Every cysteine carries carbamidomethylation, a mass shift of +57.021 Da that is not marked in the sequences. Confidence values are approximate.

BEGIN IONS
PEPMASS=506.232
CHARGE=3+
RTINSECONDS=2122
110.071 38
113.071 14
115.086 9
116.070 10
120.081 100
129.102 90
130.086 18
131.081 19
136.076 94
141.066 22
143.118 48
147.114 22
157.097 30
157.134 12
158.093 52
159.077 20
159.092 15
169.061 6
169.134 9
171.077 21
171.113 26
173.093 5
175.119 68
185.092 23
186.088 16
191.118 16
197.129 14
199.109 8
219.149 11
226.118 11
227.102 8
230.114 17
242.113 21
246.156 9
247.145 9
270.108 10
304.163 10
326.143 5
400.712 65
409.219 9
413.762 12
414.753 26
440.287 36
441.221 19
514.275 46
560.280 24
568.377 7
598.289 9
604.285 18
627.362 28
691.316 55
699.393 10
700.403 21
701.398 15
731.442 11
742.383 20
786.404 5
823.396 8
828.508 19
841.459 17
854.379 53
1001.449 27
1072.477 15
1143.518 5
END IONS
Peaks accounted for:
Imm-H	110.07
Imm-F	120.08
Imm-Y	136.08
a2	158.09
b2-NH3	169.06
y1	175.12
b2	186.09
SAA internal	230.11
b3-NH3	270.11
y2	304.16
y3	441.22
y4	604.29
y5	691.32
y6	854.38
y7	1001.45
y8	1072.48
y9	1143.52
Top candidate: NATSAAFYSYHER [firm]
Modified residues: none | Cleavages seen: 10 of 12 | Protein match: Nitric oxide synthase-interacting protein (BN1205_029100, A0A125YVF0) | Observed mass: 1515.674 Da | Order not fixed by the main ion series: N1-A2, T3-S4

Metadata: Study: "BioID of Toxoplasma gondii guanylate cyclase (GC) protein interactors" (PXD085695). The sample comes from Toxoplasma gondii RH. Recorded for this sample: strain: RH; material: tachyzoites (purified from human foreskin fibroblasts); treatment: biotin 160 µM; time: 18 h; medium: D10 medium on human foreskin fibroblasts; extract: streptavidin pull-down of biotinylated proteins, on-bead trypsin digest. The peptides result from digestion with trypsin. Mass spectrometer: Q Exactive.